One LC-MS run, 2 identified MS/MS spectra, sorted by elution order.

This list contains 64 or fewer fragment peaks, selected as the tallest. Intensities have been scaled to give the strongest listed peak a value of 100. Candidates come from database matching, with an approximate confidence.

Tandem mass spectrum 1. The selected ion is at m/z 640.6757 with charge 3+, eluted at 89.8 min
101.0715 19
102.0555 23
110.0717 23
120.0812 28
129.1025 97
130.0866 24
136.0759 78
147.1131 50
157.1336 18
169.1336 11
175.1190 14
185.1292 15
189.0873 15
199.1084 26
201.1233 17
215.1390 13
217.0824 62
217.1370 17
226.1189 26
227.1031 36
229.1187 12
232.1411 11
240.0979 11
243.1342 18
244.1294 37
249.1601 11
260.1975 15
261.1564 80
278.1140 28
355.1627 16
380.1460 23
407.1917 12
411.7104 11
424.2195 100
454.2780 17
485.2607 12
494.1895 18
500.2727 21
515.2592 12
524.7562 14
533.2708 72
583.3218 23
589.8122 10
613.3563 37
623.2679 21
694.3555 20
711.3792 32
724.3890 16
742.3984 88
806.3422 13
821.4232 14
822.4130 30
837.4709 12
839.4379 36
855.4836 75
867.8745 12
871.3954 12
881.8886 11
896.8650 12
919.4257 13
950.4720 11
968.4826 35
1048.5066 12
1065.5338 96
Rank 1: KEQ[Deamidated]LLELPEQQEGHLK [99%]
Protein: Involucrin (IVL, P07476) | Taxon: Homo sapiens
Fragment assignments: y1-18 (129.1025) | y9 (1065.5338) | b6 (742.3984) | b7 (855.4836) | y9^2 (533.2708) | y1 (147.1131) | b5 (613.3563) | y7 (839.4379) | PE internal (227.1031) | y8 (968.4826) | y6 (711.3792) | y7-17 (822.4130) | PE-28 internal (199.1084) | y1-17 (130.0866) | imm(H) (110.0717) | imm(E) (102.0555) | y5 (583.3218) | b4 (500.2727) | y6-17 (694.3555) | imm(Q) (101.0715) | Q[Deamidated]L internal (243.1342) | y4 (454.2780) | PEQ internal (355.1627) | b6-18 (724.3890) | y2 (260.1975) | y7-18 (821.4232) | y9-17^2 (524.7562) | Q[Deamidated]L-28 internal (215.1390) | b7-18 (837.4709) | y9-17 (1048.5066) | EQ[Deamidated]LL internal (485.2607) | y8-18 (950.4720) | y7-17^2 (411.7104) | y10^2 (589.8122)

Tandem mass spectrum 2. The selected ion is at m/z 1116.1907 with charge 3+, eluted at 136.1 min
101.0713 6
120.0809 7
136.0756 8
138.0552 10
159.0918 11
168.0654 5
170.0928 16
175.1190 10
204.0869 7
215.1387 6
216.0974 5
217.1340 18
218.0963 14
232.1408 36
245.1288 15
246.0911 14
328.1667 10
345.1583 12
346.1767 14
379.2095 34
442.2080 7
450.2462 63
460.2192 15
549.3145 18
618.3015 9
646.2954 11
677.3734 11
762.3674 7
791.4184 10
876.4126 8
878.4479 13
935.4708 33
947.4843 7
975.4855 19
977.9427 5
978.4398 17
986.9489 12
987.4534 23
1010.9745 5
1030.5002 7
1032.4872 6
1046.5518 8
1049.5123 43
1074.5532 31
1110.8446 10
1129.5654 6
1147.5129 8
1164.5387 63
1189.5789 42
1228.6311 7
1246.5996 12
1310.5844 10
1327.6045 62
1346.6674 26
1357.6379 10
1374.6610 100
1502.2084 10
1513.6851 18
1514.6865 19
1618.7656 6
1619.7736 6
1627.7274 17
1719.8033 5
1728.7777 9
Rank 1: NMVNFRNVVDGQPFTNWYDNGSNQVAFGR [99%]
Fragment assignments: b12 (1374.6610) | y4 (450.2462) | y11 (1164.5387) | y12 (1327.6045) | y10 (1049.5123) | b10 (1189.5789) | y2 (232.1408) | y3 (379.2095) | y9 (935.4708) | b9 (1074.5532) | a12 (1346.6674) | y17^2+i (987.4534) | y13+i (1514.6865) | b8 (975.4855) | PF-28 internal (217.1340) | y5 (549.3145) | y13 (1513.6851) | y17-17^2 (978.4398) | y14 (1627.7274) | PFTN internal (460.2192) | PF internal (245.1288) | a2 (218.0963) | PFT internal (346.1767) | b2 (246.0911) | y8 (878.4479) | b11 (1246.5996) | b3 (345.1583) | y17^2 (986.9489) | y6 (677.3734) | PFTNW internal (646.2954) | imm(W) (159.0918) | y1 (175.1190) | y7 (791.4184) | PFT-18 internal (328.1667) | b12-17 (1357.6379) | y12-17 (1310.5844) | y15 (1728.7777) | y11-17 (1147.5129) | b7 (876.4126) | a9 (1046.5518) | imm(Y) (136.0756) | a8 (947.4843) | b6 (762.3674) | imm(F) (120.0809) | imm(Q) (101.0713) | y10-17 (1032.4872) | y17-18^2 (977.9427) | TN internal (216.0974)

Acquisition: The sample was prepared from Homo sapiens. The sample: material: stimulated saliva; extract: LysC and trypsin digest; method: nano-LC C18 reversed phase, Q Exactive HF, top12 DDA HCD. The protease here was trypsin. Fragmented using HCD.